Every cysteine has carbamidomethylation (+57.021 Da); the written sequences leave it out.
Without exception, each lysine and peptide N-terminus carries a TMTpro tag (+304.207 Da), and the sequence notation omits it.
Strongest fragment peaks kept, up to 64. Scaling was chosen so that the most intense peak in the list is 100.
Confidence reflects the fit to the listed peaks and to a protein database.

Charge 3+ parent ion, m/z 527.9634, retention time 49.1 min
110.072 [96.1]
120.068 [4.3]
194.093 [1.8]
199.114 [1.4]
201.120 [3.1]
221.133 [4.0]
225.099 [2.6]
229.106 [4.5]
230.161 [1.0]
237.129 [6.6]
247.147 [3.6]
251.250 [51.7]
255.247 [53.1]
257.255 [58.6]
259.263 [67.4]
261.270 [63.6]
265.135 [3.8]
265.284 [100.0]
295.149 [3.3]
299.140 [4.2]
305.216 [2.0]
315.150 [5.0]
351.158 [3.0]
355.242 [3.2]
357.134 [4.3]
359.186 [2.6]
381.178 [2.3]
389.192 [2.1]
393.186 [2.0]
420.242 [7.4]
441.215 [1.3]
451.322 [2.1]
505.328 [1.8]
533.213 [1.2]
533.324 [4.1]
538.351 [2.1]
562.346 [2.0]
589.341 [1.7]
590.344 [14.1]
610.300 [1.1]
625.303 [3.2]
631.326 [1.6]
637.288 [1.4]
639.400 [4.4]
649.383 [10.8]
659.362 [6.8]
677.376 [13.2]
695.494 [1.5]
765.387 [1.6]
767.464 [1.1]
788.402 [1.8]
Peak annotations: 451.322 -> y1 | 538.351 -> y2 | 639.400 -> y3 | 420.242 -> b1 | 533.324 -> b2 | 590.344 -> b3 | 677.376 -> b4 | 659.362 -> b4-H2O | 505.328 -> a2 | 562.346 -> a3 | 649.383 -> a4 | 110.072 -> Imm-H | 305.216 -> cleaved tag
Putative peptide: DLGSHETSK (firm)
PTMs: only the fixed ones
Molecular formula: C55[13C]14H114N14[15N]4O23
Mass error: +1.8 ppm
Bond coverage: 7 of 8
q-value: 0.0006
Order not shown by the fragments: H5-E6

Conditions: Taxonomy: Cricetulus griseus. The proteins had been digested by trypsin. Instrument used: timsTOF Pro.